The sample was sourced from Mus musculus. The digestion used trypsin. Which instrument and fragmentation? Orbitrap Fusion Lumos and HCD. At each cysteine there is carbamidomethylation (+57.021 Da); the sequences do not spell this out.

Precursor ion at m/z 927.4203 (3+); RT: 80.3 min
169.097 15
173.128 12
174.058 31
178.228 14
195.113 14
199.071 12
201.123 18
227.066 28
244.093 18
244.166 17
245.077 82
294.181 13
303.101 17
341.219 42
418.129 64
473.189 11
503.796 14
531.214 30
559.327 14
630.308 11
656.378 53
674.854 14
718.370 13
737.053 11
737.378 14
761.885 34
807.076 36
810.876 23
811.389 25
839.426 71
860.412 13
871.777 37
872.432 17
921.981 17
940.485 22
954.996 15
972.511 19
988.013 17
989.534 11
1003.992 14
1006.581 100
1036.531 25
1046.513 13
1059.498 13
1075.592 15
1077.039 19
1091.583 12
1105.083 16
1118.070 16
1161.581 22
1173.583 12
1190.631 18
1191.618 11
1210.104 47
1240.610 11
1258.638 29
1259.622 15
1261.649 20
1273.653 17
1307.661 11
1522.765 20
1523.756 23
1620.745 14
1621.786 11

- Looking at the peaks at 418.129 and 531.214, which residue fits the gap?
  Between the peaks lies a gap of 113.085, matching leucine or isoleucine (L/I), for which the residue mass is 113.084.

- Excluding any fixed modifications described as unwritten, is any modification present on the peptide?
  Yes. What should be reported: acetylation on the N-terminus and phosphorylation on S16.

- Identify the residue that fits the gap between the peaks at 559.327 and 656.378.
  The gap equals 97.051 and corresponds to proline (P), which has a residue mass of 97.053.

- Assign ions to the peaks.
  1006.58 y_9 | 418.13 b_3 | 656.38 y_6 | 761.89 y_15-H3PO4++ | 174.06 b_1 | 531.21 b_4 | 810.88 y_15++ | 1523.76 y_15-H3PO4 isotope | 1522.77 y_15-H3PO4 | 1190.63 y_11-H3PO4 | 303.10 b_2 | 955.00 y_19-H3PO4++ | 503.80 y_9++ | 1003.99 y_19++ | 674.85 y_13-H3PO4++ | 1620.75 y_15 | 559.33 y_5 | 860.41 y_16++ | 718.37 y_14-H3PO4++ | 1059.50 y_20-NH3++ | 294.18 y_2 | 1173.58 y_10 | 473.19 int. EDID

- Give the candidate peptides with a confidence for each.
  (ac)-MEDIDQSSLVSSSADS(ph)PPRPPPAFK
Estimated probability: 98%

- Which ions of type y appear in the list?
  y2, y5, y6, y9, y10, y15, y16 and y19.

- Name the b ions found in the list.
  b1, b2, b3 and b4.

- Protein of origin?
  Reticulon-4 (Rtn4, Q99P72), residues 1 to 25.